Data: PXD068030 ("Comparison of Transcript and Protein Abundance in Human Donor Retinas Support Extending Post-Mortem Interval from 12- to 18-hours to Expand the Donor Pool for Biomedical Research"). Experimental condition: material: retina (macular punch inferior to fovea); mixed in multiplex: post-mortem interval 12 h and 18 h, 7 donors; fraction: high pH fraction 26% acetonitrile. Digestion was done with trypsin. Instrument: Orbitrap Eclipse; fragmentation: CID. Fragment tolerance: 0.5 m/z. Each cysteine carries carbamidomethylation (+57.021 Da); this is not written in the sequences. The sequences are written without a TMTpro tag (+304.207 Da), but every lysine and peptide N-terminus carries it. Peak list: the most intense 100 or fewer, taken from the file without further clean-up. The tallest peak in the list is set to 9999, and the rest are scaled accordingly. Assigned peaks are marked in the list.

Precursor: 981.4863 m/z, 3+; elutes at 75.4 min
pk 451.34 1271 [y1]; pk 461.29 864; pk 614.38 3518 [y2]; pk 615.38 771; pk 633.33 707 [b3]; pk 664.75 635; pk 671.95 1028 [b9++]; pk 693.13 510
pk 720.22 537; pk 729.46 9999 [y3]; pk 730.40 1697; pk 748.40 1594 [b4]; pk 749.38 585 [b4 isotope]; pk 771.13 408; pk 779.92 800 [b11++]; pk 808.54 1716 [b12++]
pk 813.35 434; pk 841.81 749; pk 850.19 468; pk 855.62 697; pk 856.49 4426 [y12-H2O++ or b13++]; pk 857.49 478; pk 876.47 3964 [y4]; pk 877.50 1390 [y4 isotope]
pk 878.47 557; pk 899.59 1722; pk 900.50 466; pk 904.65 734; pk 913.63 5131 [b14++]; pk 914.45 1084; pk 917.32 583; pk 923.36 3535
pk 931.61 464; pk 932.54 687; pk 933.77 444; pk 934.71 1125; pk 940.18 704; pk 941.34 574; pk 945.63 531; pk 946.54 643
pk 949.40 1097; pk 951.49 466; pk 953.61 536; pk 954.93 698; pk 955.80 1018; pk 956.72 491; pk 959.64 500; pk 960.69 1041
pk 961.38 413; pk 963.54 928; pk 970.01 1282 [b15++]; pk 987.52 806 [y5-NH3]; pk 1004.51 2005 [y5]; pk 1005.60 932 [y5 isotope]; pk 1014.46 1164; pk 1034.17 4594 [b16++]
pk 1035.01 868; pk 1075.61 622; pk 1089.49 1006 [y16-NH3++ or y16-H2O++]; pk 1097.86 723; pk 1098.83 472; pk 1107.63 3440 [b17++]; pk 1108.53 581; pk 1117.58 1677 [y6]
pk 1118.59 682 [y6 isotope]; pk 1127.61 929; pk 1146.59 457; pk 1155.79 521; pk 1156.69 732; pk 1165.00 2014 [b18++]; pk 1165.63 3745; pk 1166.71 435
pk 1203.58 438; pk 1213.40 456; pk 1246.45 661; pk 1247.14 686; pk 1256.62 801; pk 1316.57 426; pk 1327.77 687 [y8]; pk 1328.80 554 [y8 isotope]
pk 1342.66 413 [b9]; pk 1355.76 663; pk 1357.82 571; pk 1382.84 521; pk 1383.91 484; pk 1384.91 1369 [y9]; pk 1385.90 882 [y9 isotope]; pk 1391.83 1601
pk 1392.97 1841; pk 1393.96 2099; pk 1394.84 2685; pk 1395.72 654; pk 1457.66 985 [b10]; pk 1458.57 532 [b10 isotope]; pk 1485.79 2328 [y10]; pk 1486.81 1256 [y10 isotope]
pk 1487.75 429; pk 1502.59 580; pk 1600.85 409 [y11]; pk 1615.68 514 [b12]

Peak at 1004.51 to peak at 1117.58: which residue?
The residue matching the gap of 113.07 is leucine or isoleucine (L/I), residue mass 113.08.

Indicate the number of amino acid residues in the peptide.
Peptide length = 20 residues.

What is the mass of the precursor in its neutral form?
By the relation M = (m/z − 1.00728) × 3, M is 2941.437 Da.

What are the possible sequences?
1. GRDDCGTFEDTGPLLQFDYK	0.99

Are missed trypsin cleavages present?
Yes; the enzyme missed 1, after R2.

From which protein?
Ribosomal RNA processing protein 1 homolog B (RRP1B, Q14684), residues 282 to 301.